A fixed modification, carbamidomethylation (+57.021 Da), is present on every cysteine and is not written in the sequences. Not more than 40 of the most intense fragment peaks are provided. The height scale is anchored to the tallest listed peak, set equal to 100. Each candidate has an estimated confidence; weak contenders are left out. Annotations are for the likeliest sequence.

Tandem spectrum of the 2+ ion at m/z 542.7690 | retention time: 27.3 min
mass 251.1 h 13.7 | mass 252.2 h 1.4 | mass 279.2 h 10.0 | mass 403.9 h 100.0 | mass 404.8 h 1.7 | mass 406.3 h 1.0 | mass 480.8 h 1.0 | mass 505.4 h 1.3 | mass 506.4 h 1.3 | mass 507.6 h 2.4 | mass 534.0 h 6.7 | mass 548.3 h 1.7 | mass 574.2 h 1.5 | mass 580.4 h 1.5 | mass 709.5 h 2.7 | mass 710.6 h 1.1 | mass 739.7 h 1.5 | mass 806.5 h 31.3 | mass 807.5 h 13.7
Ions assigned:
251.1 a2
279.2 b2
403.9 y8++
534.0 precursor-H2O++
580.4 b5
709.5 y7
710.6 y7 isotope
806.5 y8
807.5 y8 isotope
Hits: {"DYPGFSIGTK": "90%"}
Chemical formula: C50H73N11O16 | Error: -0.2 ppm | Intensity explained: 92% | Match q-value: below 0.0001 | Species: Eubacterium limosum | Order not fixed by the main ion series: D1-Y2, G4-F5, S6-K10

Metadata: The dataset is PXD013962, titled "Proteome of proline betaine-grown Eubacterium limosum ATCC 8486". This one is from Eubacterium limosum. Experimental condition: strain: ATCC 8486; material: cells; medium: defined medium with 50 mM proline betaine; treatment: growth substrate proline betaine. The enzyme used for digestion was trypsin. MS instrument: Orbitrap Fusion. The fragment scans are low resolution (about ±0.5 m/z).